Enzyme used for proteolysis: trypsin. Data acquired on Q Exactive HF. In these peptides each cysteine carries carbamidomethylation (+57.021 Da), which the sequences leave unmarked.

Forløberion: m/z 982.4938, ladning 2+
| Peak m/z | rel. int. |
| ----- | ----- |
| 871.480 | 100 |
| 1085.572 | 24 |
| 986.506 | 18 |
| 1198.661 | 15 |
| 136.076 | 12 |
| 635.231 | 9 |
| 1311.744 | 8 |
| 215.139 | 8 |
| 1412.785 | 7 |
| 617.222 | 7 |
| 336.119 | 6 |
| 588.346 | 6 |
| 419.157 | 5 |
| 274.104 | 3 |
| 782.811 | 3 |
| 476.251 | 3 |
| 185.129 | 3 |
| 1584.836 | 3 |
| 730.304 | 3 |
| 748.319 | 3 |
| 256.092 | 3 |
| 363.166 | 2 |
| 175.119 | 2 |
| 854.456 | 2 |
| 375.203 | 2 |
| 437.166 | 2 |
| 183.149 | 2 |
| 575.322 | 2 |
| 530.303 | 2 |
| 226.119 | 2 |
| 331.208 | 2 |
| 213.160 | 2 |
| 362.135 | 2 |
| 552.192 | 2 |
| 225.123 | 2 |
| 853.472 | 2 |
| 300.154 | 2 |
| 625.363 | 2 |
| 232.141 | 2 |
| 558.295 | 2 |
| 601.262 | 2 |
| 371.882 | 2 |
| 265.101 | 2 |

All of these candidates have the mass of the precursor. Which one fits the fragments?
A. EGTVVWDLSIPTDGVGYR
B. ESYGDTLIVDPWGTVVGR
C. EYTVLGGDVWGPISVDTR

ESYGDTLIVDPWGTVVGR, labeled B. Compare the matched b and y ions: 1 for A, 13 for B and 1 for C.

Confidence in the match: very strong, 99%
Fragment assignments: 175.119 (y1), 232.141 (y2), 331.208 (y3), 588.346 (y6), 871.480 (y8), 986.506 (y9), 1085.572 (y10), 1198.661 (y11), 1311.744 (y12), 1412.785 (y13), 1584.836 (y15), 437.166 (b4), 552.192 (b5), 853.472 (y8-H2O), 854.456 (y8-NH3), 362.135 (b3-H2O), 419.157 (b4-H2O), 635.231 (b6-H2O), 748.319 (b7-H2O), 213.160 (int IV), 215.139 (int TL), 256.092 (int GDT-H2O), 274.104 (int GDT), 336.119 (int YGD), 136.076 (imm Y)